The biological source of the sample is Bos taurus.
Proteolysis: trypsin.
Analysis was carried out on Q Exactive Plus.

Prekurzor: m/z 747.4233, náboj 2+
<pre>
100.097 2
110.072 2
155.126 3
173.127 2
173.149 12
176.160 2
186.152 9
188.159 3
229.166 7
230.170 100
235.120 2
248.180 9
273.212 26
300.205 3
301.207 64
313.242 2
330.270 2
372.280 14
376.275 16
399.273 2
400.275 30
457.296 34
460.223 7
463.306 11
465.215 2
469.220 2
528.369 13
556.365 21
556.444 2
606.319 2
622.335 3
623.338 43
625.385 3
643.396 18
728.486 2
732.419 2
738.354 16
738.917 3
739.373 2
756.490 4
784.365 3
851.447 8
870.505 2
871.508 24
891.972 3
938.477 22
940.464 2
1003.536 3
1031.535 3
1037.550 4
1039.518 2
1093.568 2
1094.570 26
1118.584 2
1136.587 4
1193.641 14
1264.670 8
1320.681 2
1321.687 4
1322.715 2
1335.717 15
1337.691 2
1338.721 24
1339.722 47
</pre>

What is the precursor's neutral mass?
First m/z − 1.00728, then × 2: 1492.832 Da.

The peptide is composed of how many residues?
It has 10 residues.

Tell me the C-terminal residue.
Lysine, written K.

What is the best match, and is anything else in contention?
(tmt)-AVGVSIDC(cam)SK(tmt), 99%

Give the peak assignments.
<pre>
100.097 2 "?"
110.072 2 "?"
155.126 3 "?"
173.127 2 "?"
173.149 12 "?"
176.160 2 "?"
186.152 9 "?"
188.159 3 "?"
229.166 7 "?"
230.170 100 "whole tag"
235.120 2 "?"
248.180 9 "?"
273.212 26 "a1"
300.205 3 "?"
301.207 64 "b1"
313.242 2 "?"
330.270 2 "?"
372.280 14 "a2"
376.275 16 "y1"
399.273 2 "?"
400.275 30 "b2"
457.296 34 "b3"
460.223 7 "?"
463.306 11 "y2"
465.215 2 "?"
469.220 2 "?"
528.369 13 "a4"
556.365 21 "b4"
556.444 2 "?"
606.319 2 "?"
622.335 3 "?"
623.338 43 "y3"
625.385 3 "b5-H2O"
643.396 18 "b5"
728.486 2 "?"
732.419 2 "?"
738.354 16 "?"
738.917 3 "?"
739.373 2 "?"
756.490 4 "?"
784.365 3 "?"
851.447 8 "y5"
870.505 2 "?"
871.508 24 "b7"
891.972 3 "?"
938.477 22 "y6"
940.464 2 "?"
1003.536 3 "a8"
1031.535 3 "b8"
1037.550 4 "y7"
1039.518 2 "?"
1093.568 2 "?"
1094.570 26 "y8"
1118.584 2 "?"
1136.587 4 "?"
1193.641 14 "y9"
1264.670 8 "?"
1320.681 2 "?"
1321.687 4 "?"
1322.715 2 "?"
1335.717 15 "?"
1337.691 2 "?"
1338.721 24 "?"
1339.722 47 "?"
</pre>

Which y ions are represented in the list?
y1, y2, y3, y5, y6, y7, y8 and y9.